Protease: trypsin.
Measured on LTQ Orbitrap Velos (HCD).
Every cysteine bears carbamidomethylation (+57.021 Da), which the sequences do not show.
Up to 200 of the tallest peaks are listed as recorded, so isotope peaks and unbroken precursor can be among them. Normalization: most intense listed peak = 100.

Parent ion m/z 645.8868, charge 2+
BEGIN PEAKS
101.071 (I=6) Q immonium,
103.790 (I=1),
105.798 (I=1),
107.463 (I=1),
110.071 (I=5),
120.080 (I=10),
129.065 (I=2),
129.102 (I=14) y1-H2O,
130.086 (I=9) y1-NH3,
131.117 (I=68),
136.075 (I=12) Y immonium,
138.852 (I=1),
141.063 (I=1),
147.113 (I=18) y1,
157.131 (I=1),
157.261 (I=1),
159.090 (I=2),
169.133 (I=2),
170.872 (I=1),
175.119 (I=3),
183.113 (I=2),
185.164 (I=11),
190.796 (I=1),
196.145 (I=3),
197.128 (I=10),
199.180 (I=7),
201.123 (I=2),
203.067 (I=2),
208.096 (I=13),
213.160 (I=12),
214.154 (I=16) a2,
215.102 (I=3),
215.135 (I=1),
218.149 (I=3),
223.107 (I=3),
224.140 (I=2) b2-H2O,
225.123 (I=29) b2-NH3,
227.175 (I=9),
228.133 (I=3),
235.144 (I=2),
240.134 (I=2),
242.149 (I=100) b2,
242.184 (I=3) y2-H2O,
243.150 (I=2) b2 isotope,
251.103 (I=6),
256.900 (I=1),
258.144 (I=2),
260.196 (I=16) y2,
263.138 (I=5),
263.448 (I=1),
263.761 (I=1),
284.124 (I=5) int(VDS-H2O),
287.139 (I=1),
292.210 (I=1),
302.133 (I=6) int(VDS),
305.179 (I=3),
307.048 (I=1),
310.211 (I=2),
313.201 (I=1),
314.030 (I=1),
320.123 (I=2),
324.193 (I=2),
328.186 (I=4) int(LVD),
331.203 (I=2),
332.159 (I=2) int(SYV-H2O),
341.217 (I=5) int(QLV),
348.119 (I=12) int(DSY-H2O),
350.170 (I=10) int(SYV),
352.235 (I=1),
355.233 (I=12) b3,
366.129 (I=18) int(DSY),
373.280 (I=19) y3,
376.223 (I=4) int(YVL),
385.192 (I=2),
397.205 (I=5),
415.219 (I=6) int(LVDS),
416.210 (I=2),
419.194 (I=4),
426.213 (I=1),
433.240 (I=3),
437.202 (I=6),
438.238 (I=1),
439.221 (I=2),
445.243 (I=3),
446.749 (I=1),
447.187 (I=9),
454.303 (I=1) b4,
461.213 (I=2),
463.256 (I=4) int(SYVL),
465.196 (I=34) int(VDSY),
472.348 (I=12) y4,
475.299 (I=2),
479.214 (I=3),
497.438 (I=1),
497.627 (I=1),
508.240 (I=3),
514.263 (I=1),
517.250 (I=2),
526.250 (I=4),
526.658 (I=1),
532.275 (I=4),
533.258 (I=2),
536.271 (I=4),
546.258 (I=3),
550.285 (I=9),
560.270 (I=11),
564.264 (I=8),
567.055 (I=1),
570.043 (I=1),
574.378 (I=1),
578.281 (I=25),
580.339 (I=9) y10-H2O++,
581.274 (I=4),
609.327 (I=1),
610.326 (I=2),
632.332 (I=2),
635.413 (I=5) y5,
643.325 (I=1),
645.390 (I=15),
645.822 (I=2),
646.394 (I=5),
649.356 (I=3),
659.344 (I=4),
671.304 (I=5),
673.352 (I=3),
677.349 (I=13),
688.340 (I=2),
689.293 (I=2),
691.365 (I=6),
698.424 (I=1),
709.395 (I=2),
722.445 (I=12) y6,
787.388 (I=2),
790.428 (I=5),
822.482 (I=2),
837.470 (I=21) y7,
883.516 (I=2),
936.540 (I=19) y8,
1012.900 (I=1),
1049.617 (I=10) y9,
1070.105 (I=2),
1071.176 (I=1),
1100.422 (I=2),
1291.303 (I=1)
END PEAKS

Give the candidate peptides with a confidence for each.
LQLVDSYVLLK (99%)

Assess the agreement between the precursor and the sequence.
Calculated m/z 645.8870 implies an error of -0.3 ppm.

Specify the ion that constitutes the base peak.
m/z 242.149 is assigned as b2, that is, the first 2 residues (LQ), charge 1+.

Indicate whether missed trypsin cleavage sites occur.
The peptide contains none.

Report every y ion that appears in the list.
y1, y2, y3, y4, y5, y6, y7, y8 and y9.